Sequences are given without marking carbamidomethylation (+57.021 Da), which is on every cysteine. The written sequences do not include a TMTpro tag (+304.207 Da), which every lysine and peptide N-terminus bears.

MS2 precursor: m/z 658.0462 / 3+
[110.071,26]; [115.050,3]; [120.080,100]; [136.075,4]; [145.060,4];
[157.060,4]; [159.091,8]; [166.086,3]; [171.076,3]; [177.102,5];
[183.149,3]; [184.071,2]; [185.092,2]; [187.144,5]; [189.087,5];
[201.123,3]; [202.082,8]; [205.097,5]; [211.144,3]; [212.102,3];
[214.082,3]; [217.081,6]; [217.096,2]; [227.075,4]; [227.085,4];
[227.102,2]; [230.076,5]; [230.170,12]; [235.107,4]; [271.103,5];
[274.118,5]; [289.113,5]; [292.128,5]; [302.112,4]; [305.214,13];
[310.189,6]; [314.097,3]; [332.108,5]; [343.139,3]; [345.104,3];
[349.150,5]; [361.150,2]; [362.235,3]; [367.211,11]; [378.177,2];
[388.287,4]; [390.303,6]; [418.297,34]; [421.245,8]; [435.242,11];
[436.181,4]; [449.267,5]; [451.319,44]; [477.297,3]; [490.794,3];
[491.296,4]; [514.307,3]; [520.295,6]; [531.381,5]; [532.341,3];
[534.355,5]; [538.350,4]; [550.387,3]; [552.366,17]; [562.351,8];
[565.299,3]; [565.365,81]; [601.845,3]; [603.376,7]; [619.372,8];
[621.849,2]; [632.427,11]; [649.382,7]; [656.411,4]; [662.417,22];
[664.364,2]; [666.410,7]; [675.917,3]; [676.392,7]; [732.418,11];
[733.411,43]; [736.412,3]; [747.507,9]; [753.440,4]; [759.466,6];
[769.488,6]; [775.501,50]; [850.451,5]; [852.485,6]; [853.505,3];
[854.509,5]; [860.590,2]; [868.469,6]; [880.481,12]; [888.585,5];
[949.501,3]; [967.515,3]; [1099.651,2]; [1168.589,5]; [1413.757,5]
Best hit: LFPILSEDSNTK - 99%
Molecular formula: C77[13C]14H148N16[15N]4O27; Precursor error: -0.3 ppm; Matched intensity: 53%; Cleavages seen: 10 of 11
Annotated peaks: 451.319 (y_1) | 552.366 (y_2) | 666.410 (y_3) | 753.440 (y_4) | 868.469 (y_5) | 418.297 (b_1) | 565.365 (b_2) | 662.417 (b_3) | 775.501 (b_4) | 888.585 (b_5) | 534.355 (y_2-H2O) | 649.382 (y_3-NH3) | 736.412 (y_4-NH3) | 850.451 (y_5-H2O) | 390.303 (a_1) | 747.507 (a_4) | 860.590 (a_5) | 183.149 (internal-PI-CO) | 184.071 (internal-SN-H2O) | 189.087 (internal-SE-CO) | 201.123 (internal-LS) | 202.082 (internal-SN) | 211.144 (internal-PI) | 217.081 (internal-SE) | 314.097 (internal-SED-H2O) | 332.108 (internal-SED) | 120.080 (imm F) | 305.214 (cleaved tag)

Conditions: Digestion: trypsin. Which instrument? Orbitrap Exploris 480. The software merged each recognised isotope cluster into one peak at charge 1.